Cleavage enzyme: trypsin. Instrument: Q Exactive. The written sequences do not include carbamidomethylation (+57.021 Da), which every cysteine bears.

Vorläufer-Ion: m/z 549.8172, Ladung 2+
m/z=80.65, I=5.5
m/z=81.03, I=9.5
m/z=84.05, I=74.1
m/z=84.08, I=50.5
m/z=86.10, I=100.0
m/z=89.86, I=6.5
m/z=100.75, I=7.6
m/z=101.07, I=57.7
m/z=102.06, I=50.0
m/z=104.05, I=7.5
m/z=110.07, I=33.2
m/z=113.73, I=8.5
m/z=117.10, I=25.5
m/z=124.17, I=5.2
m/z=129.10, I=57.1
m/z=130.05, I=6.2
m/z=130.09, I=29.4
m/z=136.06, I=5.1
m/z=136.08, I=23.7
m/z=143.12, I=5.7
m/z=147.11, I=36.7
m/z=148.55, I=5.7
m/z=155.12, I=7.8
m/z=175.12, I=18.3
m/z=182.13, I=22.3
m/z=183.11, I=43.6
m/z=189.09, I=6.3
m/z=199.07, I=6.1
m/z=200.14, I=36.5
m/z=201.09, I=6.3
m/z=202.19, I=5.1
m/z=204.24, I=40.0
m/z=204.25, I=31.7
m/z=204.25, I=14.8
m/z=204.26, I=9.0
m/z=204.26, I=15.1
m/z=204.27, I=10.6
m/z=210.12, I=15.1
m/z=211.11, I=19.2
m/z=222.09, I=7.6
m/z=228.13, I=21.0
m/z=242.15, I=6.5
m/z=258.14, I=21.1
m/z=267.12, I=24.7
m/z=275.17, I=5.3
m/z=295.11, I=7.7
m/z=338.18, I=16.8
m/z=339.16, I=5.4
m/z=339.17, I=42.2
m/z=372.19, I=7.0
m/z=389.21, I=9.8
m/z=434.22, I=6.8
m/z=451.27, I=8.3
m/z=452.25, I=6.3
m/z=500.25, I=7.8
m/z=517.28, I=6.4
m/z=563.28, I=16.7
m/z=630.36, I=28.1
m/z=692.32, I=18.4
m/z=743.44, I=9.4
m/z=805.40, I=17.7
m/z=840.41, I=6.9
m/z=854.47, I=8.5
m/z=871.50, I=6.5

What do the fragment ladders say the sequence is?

In neutral form, the 2+ precursor at m/z 549.8172 has a mass of 1097.620 Da.

For the y series, read from the C-terminus and start from water plus a proton (19.018):
y1 147.11: +128.09 = K
y2 275.17: +128.06 = Q
y3 389.21: +114.04 = N
y4 517.28: +128.07 = Q
y5 630.36: +113.08 = L/I
y6 743.44: +113.08 = L/I
y7 871.50: +128.06 = Q
Last y ion to whole peptide (MH+): 227.13 = a gap consistent with A + R, or L/I + N, or Q + V

Result: {227.13}QLLQNQK, incomplete where a mass is shown. Each L may be isoleucine.

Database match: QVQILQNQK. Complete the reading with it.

The gap of 227.13 is QV, calculated 227.127.
Whole peptide: calculated 1097.619 Da, measured 1097.620.

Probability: 0.99
Ion assignments:
86.10  immonium L/I
84.05  immonium Q-NH3
101.07  a1
129.10  y1-H2O
84.08  immonium K-NH3
339.17  b3-NH3
147.11  y1
200.14  a2
130.09  y1-NH3
630.36  y5
258.14  y2-NH3
228.13  b2
211.11  b2-NH3
338.18  b3-H2O
210.12  b2-H2O
389.21  y3
743.44  y6
854.47  y7-NH3
451.27  b4-H2O
500.25  y4-NH3
372.19  y3-NH3
871.50  y7
242.15  QI internal
517.28  y4
452.25  b4-NH3
275.17  y2